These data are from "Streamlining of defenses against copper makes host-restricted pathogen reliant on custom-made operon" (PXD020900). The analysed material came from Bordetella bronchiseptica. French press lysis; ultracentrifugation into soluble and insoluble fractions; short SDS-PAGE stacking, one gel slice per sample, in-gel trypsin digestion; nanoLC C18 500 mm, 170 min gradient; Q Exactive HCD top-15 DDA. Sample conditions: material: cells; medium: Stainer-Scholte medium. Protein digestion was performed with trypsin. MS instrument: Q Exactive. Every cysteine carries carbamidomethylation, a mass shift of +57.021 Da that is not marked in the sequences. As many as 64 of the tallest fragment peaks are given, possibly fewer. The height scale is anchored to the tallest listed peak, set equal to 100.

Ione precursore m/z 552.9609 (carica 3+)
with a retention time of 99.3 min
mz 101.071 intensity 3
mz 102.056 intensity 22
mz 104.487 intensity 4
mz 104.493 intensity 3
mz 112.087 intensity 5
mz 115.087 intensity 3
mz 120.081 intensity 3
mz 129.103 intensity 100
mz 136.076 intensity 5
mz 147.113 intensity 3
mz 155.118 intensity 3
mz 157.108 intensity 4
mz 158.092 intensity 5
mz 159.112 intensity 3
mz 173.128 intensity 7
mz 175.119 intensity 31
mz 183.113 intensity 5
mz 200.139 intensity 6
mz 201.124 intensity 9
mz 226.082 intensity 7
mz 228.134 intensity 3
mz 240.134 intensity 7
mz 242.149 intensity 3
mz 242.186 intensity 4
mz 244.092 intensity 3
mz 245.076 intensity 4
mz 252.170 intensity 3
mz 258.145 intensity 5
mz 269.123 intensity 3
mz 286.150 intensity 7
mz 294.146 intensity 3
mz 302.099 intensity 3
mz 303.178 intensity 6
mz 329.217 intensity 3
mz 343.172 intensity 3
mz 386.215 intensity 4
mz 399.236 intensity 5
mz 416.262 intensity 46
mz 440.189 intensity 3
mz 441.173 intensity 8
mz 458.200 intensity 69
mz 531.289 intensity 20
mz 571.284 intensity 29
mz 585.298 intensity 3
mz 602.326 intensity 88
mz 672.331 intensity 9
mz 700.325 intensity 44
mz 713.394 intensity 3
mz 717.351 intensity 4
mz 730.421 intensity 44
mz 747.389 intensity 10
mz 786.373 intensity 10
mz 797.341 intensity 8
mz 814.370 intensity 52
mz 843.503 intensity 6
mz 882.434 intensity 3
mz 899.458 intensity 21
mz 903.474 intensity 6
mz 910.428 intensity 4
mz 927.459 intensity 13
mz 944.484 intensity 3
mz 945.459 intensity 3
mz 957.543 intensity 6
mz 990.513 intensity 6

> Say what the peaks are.
y1+ +R 175.119
y2+ +Q 303.178
y3+ +L 416.262
y4+ +D 531.289
y5+ +A 602.326
y6+ +K 730.421
y7+ +L 843.503
y8+ +N 957.543
b3+ +RGE 343.172
b4+ +D 458.200
b5+ +I 571.284
b6+ +E 700.325
b7+ +N 814.370
b8+ +L 927.459
y1-H2O+ 157.108
y1-NH3+ 158.092
y3-NH3+ 399.236
y5-NH3+ 585.298
y6-NH3+ 713.394
b4-H2O+ 440.189
b4-NH3+ 441.173
b7-NH3+ 797.341
b8-NH3+ 910.428
a6+ 672.331
a7+ 786.373
a8+ 899.458
internal KA 200.139
internal EN-H2O 226.082
internal NL 228.134
internal LQ 242.149
internal LK 242.186
internal EN 244.092
internal ED 245.076
internal GED 302.099
Q immonium 101.071
E immonium 102.056
R-NH3 immonium 112.087

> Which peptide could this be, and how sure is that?
RGEDIENLKADLQR - 99%

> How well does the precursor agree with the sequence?
m/z (calc) = 552.9603; error = +1.1 ppm.

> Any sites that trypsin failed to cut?
The chain stayed uncut after R1 and K9, which makes 2.

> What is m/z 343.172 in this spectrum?
That peak, m/z 343.172, is b3+: the first 3 residues (RGE), charge 1+.